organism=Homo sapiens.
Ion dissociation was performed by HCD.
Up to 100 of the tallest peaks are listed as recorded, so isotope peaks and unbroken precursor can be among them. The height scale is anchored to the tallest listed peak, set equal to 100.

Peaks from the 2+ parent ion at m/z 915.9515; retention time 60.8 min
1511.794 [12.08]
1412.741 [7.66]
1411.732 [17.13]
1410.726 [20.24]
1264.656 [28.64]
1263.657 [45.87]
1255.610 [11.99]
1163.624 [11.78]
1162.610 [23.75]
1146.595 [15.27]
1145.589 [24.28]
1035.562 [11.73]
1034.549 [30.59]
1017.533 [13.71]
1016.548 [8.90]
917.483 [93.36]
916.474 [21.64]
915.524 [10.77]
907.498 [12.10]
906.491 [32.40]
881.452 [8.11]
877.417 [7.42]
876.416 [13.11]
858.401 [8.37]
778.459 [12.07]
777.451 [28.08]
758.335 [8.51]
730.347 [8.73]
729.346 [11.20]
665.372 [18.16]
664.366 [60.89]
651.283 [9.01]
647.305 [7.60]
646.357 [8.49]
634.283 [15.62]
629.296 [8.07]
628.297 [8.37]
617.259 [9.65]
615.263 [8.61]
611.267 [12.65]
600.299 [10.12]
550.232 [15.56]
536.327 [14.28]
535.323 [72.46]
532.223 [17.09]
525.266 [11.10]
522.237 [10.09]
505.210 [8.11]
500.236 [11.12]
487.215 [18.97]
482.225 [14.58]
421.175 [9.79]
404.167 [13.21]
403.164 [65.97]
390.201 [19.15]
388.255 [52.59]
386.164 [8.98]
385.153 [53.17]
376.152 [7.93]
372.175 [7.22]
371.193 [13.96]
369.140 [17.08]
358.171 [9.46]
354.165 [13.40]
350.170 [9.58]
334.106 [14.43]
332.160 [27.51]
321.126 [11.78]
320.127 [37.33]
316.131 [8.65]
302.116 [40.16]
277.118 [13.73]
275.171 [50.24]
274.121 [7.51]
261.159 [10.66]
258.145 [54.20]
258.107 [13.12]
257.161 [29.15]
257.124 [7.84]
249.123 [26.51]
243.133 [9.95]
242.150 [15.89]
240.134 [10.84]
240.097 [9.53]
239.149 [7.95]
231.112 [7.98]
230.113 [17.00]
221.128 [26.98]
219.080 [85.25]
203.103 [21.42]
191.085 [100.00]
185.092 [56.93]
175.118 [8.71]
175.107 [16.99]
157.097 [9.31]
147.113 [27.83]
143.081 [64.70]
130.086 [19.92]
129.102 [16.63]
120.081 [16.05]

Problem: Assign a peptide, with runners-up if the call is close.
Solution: {"SMTTFTQQEIEFLQK": "99%"}

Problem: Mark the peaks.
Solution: 191.085 is a(2), 219.080 is b(2), 535.323 is y(4), 403.164 is b(4)-H2O, 664.366 is y(5), 185.092 is internal TT-H2O, 258.145 is y(2)-NH3, 388.255 is y(3), 275.171 is y(2), 1263.657 is y(10), 302.116 is b(3)-H2O, 320.127 is b(3), 906.491 is y(7), 1034.549 is y(8), 257.161 is y(2)-H2O, 1264.656 is y(10) isotope, 777.451 is y(6), 147.113 is y(1), 332.160 is internal TTF-H2O, 221.128 is internal TF-CO, 249.123 is internal TF, 1145.589 is y(9)-NH3, 1162.610 is y(9), 203.103 is internal TT, 1410.726 is y(11), 130.086 is y(1)-NH3, 390.201 is internal IEF, 487.215 is internal TQQE, 665.372 is y(5) isotope, 1411.732 is y(11) isotope, 230.113 is internal TQ, 175.107 is internal TT-CO, 129.102 is y(1)-H2O, 120.081 is Imm-F, 242.150 is internal LQ, 550.232 is b(5)-H2O, 1146.595 is y(9)-NH3 isotope, 536.327 is y(4) isotope, 371.193 is internal QEI, 277.118 is internal EF, 1017.533 is y(8)-NH3, 354.165 is internal EIE-H2O, 404.167 is b(4)-H2O isotope, 258.107 is internal QE, 907.498 is y(7) isotope, 778.459 is y(6) isotope, 500.236 is internal QEIE, 261.159 is internal FL, 243.133 is internal EI, 421.175 is b(4), 350.170 is internal TTF, 240.097 is internal QE-H2O, 358.171 is internal TQQ, 651.283 is b(6)-H2O, 386.164 is internal QQE, 1016.548 is y(8)-H2O, 646.357 is y(5)-H2O, 231.112 is internal TF-H2O, 257.124 is internal QQ, 1412.741 is y(11) 2nd isotope, 372.175 is internal EIE